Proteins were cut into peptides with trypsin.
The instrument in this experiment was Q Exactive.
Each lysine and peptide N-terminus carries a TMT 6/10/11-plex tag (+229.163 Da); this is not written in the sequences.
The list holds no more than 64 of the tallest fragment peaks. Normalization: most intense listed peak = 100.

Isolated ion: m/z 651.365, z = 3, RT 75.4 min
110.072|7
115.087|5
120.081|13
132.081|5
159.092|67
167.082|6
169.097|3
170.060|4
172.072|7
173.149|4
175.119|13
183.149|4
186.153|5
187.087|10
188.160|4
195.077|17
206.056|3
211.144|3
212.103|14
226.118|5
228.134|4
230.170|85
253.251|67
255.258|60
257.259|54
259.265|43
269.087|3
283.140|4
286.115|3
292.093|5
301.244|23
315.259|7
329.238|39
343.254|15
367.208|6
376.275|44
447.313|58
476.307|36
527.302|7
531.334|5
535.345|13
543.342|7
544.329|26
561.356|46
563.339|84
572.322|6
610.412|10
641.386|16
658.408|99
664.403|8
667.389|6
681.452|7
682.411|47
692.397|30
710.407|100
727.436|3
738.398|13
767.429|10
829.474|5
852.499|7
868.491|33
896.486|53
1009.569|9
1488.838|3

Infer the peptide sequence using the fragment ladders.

Neutral precursor mass: 1951.073 Da, from m/z 651.365 at charge 3+.

The y series goes from the C-terminus, and its starting value is water plus a proton (19.018):
y1 376.275: +357.257 = K(+229.16)
y2 447.313: +71.038 = A
y3 561.356: +114.043 = N
y4 658.408: +97.052 = P
y6 829.474: +171.066 = a gap (could be G + N, in either order)
From the final y ion to the full peptide (MH+): 1122.61 = a gap of unknown composition

b series | from N-terminus | start H+ (1.007):
b1 329.238: +328.231 = V with the terminal +229.16
b2 476.307: +147.069 = F
b3 563.339: +87.032 = S
b4 710.407: +147.068 = F
b5 896.486: +186.079 = W
b6 1009.569: +113.083 = L/I

b 1009.569 plus y 829.474 differs from the neutral mass plus two protons by 114.04 = N

Reading, N- to C-terminus: VFSFWLN[gap 171.066]PNAK (unresolved stretches are given as masses). Each L may be isoleucine.

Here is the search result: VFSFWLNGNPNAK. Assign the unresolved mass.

171.066: GN, 171.064 by calculation
Whole peptide: calculated 1951.072 Da, measured 1951.073.

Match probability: 99%
Matched peaks: 710.407 [b4], 658.408 [y4], 230.170 [tag ion], 563.339 [b3], 159.092 [immonium W], 447.313 [y2], 896.486 [b5], 682.411 [a4], 561.356 [y3], 376.275 [y1], 329.238 [b1], 476.307 [b2], 868.491 [a5], 692.397 [b4-H2O], 544.329 [y3-NH3], 301.244 [a1], 641.386 [y4-NH3], 212.103 [NP internal], 120.081 [immonium F], 535.345 [a3], 1009.569 [b6], 172.072 [NG internal], 543.342 [y3-H2O], 829.474 [y6], 283.140 [PNA internal], 228.134 [LN internal], 286.115 [NGN internal]